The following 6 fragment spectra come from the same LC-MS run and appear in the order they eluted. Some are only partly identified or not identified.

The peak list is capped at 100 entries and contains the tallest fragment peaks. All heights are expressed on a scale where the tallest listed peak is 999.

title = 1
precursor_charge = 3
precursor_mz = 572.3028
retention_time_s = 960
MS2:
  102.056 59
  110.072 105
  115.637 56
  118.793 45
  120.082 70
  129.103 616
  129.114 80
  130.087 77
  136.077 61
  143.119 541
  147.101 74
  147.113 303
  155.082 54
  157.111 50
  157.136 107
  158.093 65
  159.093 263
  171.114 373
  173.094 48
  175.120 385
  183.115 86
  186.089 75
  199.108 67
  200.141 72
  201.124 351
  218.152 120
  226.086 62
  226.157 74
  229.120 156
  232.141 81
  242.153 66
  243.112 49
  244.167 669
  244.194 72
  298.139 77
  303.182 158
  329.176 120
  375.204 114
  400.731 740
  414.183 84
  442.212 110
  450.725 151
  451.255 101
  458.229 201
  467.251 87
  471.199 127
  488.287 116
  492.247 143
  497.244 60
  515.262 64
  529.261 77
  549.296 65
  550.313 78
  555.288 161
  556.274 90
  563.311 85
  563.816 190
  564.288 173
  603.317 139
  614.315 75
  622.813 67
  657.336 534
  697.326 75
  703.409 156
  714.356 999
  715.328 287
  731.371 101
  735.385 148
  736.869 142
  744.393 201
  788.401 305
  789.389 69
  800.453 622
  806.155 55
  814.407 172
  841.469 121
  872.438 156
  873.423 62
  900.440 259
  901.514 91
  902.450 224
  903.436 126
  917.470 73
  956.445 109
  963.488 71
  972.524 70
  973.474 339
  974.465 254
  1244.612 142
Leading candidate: AEKAEDAVTPGEAVTVK
Probability: 0.90
Other possibilities: none close
Molecular formula: C73H123N19O28; Intensity explained: 25%; Observed mass: 1713.887 Da
Annotated peaks:
* 147.113 = y1
* 703.409 = y7
* 800.453 = y8
* 400.731 = y8++
* 901.514 = y9
* 451.255 = y9++
* 329.176 = b3
* 529.261 = b5
* 715.328 = b7
* 814.407 = b8
* 458.229 = b9++
* 129.103 = y1-H2O
* 130.087 = y1-NH3
* 697.326 = b7-H2O
* 173.094 = a2
* 102.056 = imm E

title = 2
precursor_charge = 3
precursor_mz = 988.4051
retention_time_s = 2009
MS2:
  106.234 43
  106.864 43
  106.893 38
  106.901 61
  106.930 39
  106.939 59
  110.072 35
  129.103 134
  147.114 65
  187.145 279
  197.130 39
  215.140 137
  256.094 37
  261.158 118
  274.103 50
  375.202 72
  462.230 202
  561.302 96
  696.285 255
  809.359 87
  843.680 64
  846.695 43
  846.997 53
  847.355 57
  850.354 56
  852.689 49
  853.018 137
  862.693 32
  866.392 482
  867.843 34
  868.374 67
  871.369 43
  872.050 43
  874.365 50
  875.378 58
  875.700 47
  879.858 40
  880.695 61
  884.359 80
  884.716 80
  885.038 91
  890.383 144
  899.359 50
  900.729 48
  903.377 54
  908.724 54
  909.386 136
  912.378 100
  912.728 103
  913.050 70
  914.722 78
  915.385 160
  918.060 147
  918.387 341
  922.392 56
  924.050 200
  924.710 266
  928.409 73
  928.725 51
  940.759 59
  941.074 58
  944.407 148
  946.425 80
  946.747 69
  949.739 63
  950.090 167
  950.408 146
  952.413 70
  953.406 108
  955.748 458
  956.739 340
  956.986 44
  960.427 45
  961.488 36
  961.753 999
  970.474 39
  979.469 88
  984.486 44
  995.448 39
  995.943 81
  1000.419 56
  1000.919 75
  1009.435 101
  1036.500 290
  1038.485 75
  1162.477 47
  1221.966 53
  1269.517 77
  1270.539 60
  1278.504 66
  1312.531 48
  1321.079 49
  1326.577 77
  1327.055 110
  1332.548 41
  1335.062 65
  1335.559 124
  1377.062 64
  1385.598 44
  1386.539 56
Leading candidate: unidentified
Observed mass: 2962.193 Da

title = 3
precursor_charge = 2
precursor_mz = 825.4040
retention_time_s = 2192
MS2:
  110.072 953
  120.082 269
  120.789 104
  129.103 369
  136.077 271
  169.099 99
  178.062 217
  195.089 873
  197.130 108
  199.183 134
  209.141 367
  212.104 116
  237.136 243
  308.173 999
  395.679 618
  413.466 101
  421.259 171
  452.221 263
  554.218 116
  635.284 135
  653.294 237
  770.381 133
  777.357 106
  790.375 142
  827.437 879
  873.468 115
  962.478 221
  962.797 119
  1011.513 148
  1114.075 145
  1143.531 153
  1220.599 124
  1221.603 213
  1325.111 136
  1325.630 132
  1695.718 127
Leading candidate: unknown
Observed mass: 1648.793 Da

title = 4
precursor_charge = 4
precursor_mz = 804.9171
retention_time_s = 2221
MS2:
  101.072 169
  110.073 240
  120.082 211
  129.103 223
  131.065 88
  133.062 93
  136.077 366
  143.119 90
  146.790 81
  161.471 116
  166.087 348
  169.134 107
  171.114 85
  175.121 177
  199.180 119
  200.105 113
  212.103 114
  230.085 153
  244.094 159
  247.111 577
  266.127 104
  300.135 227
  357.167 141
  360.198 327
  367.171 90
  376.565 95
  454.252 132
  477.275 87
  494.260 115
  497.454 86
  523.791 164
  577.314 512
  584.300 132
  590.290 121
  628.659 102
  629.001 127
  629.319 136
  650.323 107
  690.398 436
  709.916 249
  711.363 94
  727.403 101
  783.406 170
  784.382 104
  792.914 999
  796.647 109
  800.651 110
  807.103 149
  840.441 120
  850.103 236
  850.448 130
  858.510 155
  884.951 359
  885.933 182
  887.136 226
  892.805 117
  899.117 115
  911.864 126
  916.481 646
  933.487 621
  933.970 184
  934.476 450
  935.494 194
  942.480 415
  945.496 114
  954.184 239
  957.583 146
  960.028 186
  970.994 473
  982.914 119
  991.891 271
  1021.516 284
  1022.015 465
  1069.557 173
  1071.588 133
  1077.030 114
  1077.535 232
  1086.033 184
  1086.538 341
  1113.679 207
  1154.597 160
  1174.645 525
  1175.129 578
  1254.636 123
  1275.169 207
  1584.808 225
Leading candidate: no peptide assigned
Observed mass: 3215.639 Da

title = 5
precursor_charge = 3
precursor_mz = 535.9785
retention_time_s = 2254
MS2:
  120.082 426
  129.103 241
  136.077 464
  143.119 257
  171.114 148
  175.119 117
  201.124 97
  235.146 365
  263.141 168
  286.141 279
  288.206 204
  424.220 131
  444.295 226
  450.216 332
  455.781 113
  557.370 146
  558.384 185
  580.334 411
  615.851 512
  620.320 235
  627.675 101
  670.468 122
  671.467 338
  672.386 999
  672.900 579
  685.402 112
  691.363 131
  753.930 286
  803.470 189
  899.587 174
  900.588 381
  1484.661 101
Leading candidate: VYLAGPLFTLAERR
Probability: 0.90
Other possibilities: none close
Molecular formula: C75H120N20O19; Intensity explained: 44%; Observed mass: 1604.914 Da
Annotated peaks:
* 175.119 = y1
* 580.334 = y10++
* 615.851 = y11++
* 672.386 = y12++
* 753.930 = y13++
* 263.141 = b2
* 235.146 = a2
* 120.082 = imm F
* 136.077 = imm Y

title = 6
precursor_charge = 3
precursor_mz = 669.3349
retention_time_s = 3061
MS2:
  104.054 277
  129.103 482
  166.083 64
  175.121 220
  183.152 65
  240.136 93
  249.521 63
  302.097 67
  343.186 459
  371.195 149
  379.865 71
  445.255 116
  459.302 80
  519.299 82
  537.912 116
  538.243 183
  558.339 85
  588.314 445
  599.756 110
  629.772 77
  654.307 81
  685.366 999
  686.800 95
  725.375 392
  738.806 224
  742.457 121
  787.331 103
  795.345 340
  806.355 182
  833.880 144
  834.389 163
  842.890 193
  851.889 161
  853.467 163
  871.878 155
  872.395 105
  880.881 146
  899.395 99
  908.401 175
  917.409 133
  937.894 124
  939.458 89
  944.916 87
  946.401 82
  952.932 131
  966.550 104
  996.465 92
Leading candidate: no confident match
Observed mass: 2004.983 Da

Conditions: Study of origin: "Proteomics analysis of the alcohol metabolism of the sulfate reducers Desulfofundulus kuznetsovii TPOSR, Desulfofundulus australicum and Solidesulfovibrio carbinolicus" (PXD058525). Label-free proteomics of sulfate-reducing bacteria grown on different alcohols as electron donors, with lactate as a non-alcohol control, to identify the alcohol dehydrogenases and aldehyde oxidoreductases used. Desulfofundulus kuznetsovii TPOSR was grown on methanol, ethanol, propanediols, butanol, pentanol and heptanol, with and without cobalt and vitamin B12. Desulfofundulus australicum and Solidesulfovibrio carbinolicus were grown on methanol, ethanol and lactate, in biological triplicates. The sample: material: cells; genotype: wild type; treatment: electron donor: methanol; dose: 20 mM; medium: sulfate basal medium with cobalt and vitamin B12; time: mid-exponential phase. The protease here was trypsin. Instrument: Orbitrap Exploris 480; fragmentation: HCD.